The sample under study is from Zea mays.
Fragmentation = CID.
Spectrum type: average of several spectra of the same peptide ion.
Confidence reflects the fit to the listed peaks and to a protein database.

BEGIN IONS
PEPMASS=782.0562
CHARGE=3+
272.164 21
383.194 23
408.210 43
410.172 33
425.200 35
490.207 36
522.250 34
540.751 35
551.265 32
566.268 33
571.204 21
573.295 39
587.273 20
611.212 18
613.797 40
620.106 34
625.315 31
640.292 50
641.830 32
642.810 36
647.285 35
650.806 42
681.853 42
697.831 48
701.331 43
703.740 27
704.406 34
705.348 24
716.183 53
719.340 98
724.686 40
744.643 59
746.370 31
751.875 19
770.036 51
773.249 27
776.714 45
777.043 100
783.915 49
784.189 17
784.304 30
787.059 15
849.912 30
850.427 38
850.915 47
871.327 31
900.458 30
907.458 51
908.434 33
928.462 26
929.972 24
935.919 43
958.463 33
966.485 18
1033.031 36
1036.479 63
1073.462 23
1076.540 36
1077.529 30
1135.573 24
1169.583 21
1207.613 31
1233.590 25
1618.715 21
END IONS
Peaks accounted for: 425.200 (y3 +SYR), 625.315 (y5 +SI), 850.427 (y7 +PQ), 907.458 (y8 +G), 1036.479 (y9 +E), 587.273 (y10++ +H), 849.912 (y16++), 490.207 (b5), 958.463 (b11), 719.340 (b15++)
Likeliest peptide: HGTGHGVGAALNVHEGPQSISYR
Confidence: 90%
Modifications: none
Share of listed intensity explained: 19%
Bonds covered: 9 of 22
Order not fixed by the main ion series: H1-H5, G6-V7, G8-L11, N12-V13, P17-Q18, S19-I20, S21-R23